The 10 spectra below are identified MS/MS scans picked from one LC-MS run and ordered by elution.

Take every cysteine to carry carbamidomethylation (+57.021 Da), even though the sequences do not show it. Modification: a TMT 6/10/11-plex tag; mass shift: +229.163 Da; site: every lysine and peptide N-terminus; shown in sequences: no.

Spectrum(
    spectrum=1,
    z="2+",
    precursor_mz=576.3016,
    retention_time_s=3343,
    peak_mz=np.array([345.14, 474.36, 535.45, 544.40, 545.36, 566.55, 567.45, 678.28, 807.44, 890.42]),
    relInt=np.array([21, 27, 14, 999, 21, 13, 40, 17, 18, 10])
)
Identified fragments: y7 807.44; b1 345.14; b4 678.28; b6 890.42; parent-H2O 2+ 567.45
Peptide call: DM[Oxidation]GELVSR (90%)

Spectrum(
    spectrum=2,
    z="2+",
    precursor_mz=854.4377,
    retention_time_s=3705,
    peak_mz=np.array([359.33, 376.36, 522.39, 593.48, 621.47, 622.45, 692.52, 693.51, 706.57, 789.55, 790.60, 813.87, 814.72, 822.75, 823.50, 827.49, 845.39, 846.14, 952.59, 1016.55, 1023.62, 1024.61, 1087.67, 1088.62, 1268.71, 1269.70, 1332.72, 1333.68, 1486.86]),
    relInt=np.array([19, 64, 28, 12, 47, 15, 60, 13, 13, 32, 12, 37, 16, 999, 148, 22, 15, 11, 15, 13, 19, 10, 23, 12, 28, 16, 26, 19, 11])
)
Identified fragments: y1 376.36; y4 706.57; y7 1087.67; b2 522.39; b3 621.47; b4 692.52; a3 593.48; a5 827.49; b3 isotope 622.45; b4 isotope 693.51
Peptide call: EYVAYM[Oxidation]NTDK (90%)

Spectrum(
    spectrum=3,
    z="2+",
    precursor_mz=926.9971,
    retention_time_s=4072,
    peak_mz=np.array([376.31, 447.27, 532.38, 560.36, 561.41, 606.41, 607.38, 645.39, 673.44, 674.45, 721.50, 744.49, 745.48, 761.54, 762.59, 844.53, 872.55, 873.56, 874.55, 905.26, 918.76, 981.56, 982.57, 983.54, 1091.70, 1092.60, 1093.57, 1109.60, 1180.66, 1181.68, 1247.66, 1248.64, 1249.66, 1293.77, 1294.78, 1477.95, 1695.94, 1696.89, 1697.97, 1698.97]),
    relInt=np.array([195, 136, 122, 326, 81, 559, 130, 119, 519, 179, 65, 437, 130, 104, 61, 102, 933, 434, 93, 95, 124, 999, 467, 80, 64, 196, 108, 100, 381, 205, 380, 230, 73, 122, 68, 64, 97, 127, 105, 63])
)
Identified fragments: y1 376.31; y3 606.41; y4 721.50; y6 981.56; y7 1109.60; y8 1180.66; y9 1293.77; b2 447.27; b3 560.36; b4 673.44; b5 744.49; b6 872.55; b9 1247.66; b11 1477.95; y7-H2O 1091.70; y7-NH3 1092.60; a3 532.38; a4 645.39; a6 844.53; b3 isotope 561.41; y3 isotope 607.38; b4 isotope 674.45; b5 isotope 745.48; b6 isotope 873.56; y6 isotope 982.57; y7-NH3 isotope 1093.57; y8 isotope 1181.68; b9 isotope 1248.64; y9 isotope 1294.78
Peptide call: GCLIAQPYDTEK (99%)

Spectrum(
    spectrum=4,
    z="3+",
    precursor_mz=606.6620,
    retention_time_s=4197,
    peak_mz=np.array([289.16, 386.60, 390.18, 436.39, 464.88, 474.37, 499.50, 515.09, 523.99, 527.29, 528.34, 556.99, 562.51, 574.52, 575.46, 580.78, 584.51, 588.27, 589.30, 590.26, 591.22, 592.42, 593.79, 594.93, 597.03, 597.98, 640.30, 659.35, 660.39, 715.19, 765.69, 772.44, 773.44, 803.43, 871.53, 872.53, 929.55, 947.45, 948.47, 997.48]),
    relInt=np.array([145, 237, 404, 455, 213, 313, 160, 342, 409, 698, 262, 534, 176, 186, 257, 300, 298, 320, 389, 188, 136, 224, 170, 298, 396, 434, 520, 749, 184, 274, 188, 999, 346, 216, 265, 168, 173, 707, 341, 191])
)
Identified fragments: y3 289.16; y4 390.18; y5 527.29; y6 640.30; y7 803.43; y9 947.45; y9 2+ 474.37; y10 2+ 523.99; b5 659.35; b6 772.44; b7 871.53; b8 2+ 464.88; b12 2+ 715.19; b13 2+ 765.69; b9-H2O 2+ 499.50; y11 2+ or b10-H2O 2+ 580.78; y5 isotope 528.34; b5 isotope 660.39; b6 isotope 773.44; b7 isotope 872.53; y9 isotope 948.47
Peptide call: TAAEGLVGSYIHTGGR (99%)

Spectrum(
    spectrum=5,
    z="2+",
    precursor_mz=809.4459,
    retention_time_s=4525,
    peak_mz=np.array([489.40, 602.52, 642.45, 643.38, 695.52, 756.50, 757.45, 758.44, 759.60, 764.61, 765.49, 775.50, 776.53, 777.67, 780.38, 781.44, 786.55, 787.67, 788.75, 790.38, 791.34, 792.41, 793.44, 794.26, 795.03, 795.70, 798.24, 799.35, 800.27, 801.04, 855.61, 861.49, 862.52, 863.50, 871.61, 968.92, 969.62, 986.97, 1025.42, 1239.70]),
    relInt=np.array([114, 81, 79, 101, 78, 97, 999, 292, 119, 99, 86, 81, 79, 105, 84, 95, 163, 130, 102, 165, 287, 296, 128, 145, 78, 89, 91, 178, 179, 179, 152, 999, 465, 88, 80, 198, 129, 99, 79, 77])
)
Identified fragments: y6 764.61; y7 861.49; b4 642.45; b5 757.45; parent-H2O 2+ 800.27; b5 isotope 758.44; y7 isotope 862.52
Peptide call: NQGIDPAYLIER (90%)

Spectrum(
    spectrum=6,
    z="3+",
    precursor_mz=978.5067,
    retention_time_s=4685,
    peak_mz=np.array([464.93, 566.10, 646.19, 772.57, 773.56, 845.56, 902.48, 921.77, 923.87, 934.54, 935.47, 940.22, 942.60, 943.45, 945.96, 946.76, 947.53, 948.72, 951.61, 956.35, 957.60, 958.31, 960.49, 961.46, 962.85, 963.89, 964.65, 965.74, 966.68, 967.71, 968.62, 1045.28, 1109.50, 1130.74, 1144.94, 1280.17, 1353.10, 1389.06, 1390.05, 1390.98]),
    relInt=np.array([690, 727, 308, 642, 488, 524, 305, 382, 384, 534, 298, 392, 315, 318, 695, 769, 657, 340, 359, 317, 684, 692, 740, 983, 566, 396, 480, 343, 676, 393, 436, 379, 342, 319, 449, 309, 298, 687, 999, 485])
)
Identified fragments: y4 772.57; y7 1130.74; y7 2+ 566.10; y13 2+ 923.87; y16 2+ 1045.28; y17 2+ 1109.50; y18 2+ 1144.94; b5 845.56; b15 2+ 945.96; b6 or b14 2+ 902.48
Peptide call: CQQAQGGETVTWIDSDRPWLK (90%)

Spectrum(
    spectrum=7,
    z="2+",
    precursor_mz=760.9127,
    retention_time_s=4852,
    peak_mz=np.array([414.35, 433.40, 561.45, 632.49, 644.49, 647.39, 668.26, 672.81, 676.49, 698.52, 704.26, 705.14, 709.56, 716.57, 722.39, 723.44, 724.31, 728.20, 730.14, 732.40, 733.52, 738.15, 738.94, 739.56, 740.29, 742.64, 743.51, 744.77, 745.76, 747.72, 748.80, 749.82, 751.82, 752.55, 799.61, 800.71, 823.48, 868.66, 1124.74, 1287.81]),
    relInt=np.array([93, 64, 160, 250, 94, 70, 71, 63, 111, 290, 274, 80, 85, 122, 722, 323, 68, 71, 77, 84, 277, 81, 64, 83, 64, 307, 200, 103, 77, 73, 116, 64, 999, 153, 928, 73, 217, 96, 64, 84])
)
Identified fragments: y9 722.39; y10 823.48; b4 698.52; b5 799.61; b10 1124.74; b11 1287.81; a6 868.66; parent-H2O 2+ 751.82; y9 isotope 723.44; b5 isotope 800.71
Peptide call: LEILTPGGGGYGTG (90%)

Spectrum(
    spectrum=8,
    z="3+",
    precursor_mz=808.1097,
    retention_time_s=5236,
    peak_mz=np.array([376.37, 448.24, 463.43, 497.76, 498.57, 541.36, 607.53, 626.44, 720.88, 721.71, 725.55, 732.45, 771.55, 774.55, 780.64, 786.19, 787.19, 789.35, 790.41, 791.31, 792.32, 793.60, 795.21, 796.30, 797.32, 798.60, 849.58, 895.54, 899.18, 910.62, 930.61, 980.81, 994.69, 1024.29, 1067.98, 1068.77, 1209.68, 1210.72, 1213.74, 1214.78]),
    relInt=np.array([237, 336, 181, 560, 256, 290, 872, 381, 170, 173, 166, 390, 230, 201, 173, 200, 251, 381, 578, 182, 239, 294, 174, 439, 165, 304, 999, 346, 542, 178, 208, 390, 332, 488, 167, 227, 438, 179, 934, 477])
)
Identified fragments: y8 930.61; y11 1213.74; y11 2+ 607.53; b4 732.45; b6 994.69; b7 2+ 541.36; b8 1209.68; b17 2+ 1067.98; b14-H2O 2+ 910.62; b5 or y16 2+ 895.54; b8 isotope 1210.72; y11 isotope 1214.78
Peptide call: FQQVYVSQPSVEDTIAILR (90%)

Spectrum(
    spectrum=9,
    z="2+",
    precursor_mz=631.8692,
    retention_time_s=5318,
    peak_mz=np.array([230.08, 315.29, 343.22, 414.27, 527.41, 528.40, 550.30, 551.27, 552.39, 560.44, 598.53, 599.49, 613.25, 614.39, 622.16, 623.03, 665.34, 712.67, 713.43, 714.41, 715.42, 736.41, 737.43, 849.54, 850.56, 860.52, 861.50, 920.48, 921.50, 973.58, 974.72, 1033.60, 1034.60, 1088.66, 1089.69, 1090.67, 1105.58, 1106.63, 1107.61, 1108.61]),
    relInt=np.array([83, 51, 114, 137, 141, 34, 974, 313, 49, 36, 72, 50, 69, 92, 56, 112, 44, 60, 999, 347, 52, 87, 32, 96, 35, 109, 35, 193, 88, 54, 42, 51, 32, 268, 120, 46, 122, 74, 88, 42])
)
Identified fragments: y4 550.30; y5 665.34; y6 736.41; y7 849.54; y8 920.48; b1 343.22; b2 414.27; b3 527.41; b4 598.53; b5 713.43; b6 860.52; b7 973.58; b8 1088.66; a1 315.29; parent-H2O 2+ 623.03; b3 isotope 528.40; y4 isotope 551.27; b5 isotope 714.41; y6 isotope 737.43; y7 isotope 850.56; b6 isotope 861.50; y8 isotope 921.50; b7 isotope 974.72; b8 isotope 1089.69
Peptide call: LAIADFLDR (99%)

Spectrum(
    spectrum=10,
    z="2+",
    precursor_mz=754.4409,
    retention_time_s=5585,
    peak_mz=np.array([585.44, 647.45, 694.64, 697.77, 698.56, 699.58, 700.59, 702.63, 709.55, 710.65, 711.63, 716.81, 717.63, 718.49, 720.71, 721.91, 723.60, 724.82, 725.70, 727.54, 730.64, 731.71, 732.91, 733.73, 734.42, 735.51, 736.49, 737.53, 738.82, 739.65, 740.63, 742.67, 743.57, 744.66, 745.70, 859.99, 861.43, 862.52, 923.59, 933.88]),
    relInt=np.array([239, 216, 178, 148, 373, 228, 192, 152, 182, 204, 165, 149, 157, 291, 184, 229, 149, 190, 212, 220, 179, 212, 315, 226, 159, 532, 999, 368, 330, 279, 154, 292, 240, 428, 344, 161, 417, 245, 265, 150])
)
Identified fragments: y5 647.45; y7 923.59; b3 585.44; b4 698.56
Peptide call: ELLLYPFLDR (90%)

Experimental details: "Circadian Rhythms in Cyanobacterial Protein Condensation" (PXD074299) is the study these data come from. The sample was sourced from Synechococcus elongatus PCC 7942 = FACHB-805. The enzyme used for digestion was trypsin. The peptide ions were fragmented by CID; the mass spectrometer was Orbitrap Fusion Lumos. The fragment scans are low resolution (about ±0.5 m/z).